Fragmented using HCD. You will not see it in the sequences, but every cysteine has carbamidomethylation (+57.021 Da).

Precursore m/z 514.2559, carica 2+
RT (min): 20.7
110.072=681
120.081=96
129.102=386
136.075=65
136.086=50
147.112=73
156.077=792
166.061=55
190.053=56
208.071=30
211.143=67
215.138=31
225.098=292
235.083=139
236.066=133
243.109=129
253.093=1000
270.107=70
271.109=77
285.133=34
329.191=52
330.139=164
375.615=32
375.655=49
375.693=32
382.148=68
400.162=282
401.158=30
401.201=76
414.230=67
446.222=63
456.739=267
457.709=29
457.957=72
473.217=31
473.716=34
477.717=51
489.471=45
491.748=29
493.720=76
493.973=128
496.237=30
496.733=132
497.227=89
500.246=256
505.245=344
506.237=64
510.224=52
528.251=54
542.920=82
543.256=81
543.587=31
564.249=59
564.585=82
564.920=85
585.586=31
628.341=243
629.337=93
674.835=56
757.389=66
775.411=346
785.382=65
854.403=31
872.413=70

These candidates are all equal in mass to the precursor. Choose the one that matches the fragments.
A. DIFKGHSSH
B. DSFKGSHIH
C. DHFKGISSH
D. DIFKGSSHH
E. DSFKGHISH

C. The counts of b and y ions that match are 6 for A, 3 for B, 10 for C, 3 for D and 5 for E.

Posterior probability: 0.99
Peak assignments:
253.093: b2
156.077: y1
110.072: H immonium
775.411: y7
505.245: precursor-H2O^2
225.098: a2
400.162: b3
456.739: y8^2
500.246: y5
628.341: y6
330.139: y3
235.083: b2-H2O
243.109: y2
120.081: F immonium
382.148: b3-H2O
528.251: b4
285.133: int(HF)